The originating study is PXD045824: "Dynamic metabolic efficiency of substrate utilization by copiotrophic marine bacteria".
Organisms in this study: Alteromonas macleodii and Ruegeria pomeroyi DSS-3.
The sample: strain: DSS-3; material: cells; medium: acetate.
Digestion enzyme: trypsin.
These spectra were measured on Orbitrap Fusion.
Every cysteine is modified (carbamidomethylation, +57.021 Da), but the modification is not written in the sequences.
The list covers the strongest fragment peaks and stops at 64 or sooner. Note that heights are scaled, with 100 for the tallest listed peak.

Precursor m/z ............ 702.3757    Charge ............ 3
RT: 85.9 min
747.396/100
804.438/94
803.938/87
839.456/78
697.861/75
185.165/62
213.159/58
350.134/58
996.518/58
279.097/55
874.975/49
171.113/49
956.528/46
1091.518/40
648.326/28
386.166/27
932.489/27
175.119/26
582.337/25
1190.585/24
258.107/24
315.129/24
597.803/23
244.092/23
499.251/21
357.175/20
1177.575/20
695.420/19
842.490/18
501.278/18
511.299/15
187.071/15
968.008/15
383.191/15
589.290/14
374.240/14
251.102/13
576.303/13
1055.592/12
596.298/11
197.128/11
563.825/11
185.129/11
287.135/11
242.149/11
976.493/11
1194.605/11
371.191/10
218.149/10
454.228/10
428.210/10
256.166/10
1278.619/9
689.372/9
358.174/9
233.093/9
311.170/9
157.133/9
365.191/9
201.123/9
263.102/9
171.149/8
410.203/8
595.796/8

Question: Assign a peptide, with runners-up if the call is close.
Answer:
1. IGADAALVVTPYYNRPTQR (prob. 0.99)

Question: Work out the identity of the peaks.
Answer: 157.133 (internal-AL-CO), 171.113 (b2), 175.119 (y1), 185.129 (internal-AL), 185.165 (internal-LV-CO), 187.071 (internal-AD), 201.123 (internal-VT), 213.159 (internal-LV), 242.149 (b3), 244.092 (internal-GAD), 256.166 (internal-AAL), 258.107 (internal-ADA), 315.129 (internal-GADA), 357.175 (b4), 371.191 (internal-DAAL), 410.203 (b5-H2O), 428.210 (b5), 499.251 (b6), 501.278 (y4), 589.290 (y9-NH3++), 597.803 (y9++), 648.326 (y10++), 697.861 (y11++), 747.396 (y12++), 803.938 (y13++), 804.438 (y13++ iso1), 839.456 (y14++), 874.975 (y15++), 932.489 (y16++), 968.008 (y17++), 996.518 (y18++), 1177.575 (y9-NH3), 1194.605 (y9), 1278.619 (y10-NH3)